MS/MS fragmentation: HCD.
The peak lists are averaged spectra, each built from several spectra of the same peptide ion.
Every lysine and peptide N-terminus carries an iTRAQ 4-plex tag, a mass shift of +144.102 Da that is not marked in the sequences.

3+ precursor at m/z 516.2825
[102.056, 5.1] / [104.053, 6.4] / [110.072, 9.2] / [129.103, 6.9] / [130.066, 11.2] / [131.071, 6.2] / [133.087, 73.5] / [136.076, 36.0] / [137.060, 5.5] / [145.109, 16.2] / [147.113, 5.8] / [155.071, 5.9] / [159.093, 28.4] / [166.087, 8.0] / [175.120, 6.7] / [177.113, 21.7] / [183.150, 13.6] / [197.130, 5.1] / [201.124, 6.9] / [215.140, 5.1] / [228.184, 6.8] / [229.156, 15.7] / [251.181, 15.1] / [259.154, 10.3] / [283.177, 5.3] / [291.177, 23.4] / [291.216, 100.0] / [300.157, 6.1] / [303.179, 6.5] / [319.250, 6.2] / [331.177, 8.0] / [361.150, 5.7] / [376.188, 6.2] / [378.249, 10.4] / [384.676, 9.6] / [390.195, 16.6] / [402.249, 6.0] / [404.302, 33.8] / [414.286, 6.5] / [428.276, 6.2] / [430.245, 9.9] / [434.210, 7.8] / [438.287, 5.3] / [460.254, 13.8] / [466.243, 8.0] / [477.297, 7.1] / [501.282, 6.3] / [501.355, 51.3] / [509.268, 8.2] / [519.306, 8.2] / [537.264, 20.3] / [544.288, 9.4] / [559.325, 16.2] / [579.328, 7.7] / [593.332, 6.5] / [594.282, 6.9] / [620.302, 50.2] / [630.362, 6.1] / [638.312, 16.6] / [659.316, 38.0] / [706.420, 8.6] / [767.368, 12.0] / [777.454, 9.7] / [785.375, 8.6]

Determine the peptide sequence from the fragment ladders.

A precursor at m/z 516.2825 with charge 3+ means a neutral mass of 1545.826 Da.

y ions in order from the C-terminus, measured from water plus a proton (19.018):
y1 291.216: +272.198 = K(+144.10)
y2 404.302: +113.086 = L/I
y3 501.355: +97.053 = P
Intact peptide (MH+) less the final y ion: 1045.48 = a gap (residues unknown)

Start at 1.007 (a proton) and follow the b series from the N-terminus:
b1 259.154: +258.147 = N with the terminal +144.10
b2 390.195: +131.041 = M
b3 537.264: +147.069 = F
b4 638.312: +101.048 = T
b5 785.375: +147.063 = F

Across the two ladders, b 785.375 to the complement of y 501.355: 261.11 = a gap that fits F + N (order open)

Reading, N- to C-terminus: NMFTF<261.11>PLK (unresolved stretches are given as masses). L is written for L/I.

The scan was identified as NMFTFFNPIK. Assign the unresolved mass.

The gap of 261.11 is FN, calculated 261.111.
Whole peptide: calculated 1545.826 Da, measured 1545.826.

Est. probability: 99%
Fragment annotation:
  291.216 y1
  501.355 y3
  620.302 b4-H2O
  404.302 y2
  537.264 b3
  390.195 b2
  638.312 b4
  145.109 tag ion
  251.181 y3(2+)
  767.368 b5-H2O
  259.154 b1
  785.375 b5
  509.268 a3
  579.328 y8(2+)
  104.053 immonium M